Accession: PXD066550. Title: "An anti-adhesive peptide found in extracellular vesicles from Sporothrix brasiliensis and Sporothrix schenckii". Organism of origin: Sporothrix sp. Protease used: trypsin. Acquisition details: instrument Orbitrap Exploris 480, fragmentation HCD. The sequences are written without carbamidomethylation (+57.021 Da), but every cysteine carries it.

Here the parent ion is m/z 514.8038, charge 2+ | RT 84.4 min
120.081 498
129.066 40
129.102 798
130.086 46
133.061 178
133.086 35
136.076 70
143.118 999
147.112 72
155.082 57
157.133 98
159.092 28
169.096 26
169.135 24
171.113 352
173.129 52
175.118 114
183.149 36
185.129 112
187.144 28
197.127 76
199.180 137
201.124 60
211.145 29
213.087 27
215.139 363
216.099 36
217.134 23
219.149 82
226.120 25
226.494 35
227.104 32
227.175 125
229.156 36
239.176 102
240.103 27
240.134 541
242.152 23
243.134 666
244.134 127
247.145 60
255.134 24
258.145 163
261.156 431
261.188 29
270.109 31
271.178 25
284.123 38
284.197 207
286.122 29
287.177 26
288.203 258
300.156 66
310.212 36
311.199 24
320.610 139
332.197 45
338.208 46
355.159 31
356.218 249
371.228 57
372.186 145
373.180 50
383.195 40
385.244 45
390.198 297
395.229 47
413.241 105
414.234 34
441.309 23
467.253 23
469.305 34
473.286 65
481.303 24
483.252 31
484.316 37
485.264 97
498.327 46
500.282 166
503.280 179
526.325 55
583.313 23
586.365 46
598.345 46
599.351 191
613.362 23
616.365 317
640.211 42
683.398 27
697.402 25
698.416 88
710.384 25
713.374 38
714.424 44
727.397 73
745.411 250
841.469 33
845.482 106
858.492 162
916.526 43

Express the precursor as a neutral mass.
Result 1027.593 Da; calc: (m/z − 1.00728) × 2.

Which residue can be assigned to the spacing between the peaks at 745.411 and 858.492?
Measured gap 113.081 versus residue mass 113.084: a match to leucine or isoleucine (L/I).

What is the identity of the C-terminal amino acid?
Asparagine (N)

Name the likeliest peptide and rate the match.
GLLELIEKN, firm

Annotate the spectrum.
143.118 a(2); 261.156 y(2); 171.113 b(2); 616.365 y(5); 390.198 y(3); 745.411 y(6); 356.218 int. LLE; 284.197 b(3); 503.280 y(4); 133.061 y(1); 858.492 y(7); 372.186 y(3)-H2O; 413.241 b(4); 727.397 y(6)-H2O; 371.228 int. IEK; 526.325 b(5); 395.229 b(4)-H2O; 498.327 a(5); 338.208 int. LLE-H2O; 385.244 a(4); 484.316 int. LIEK; 469.305 int. LLEL; 841.469 y(7)-NH3

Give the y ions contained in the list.
y1, y2, y3, y4, y5, y6 and y7.

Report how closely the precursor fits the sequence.
Error in ppm: +1.6 (calculated m/z 514.8030).

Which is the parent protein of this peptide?
Citrate synthase (CIT3, A0ABP0C3T3, Sporothrix eucalyptigena), residues 466 to 474.

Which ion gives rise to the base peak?
m/z 143.118 is identified as a(2), representing the first 2 residues (GL), charge 1+, minus CO.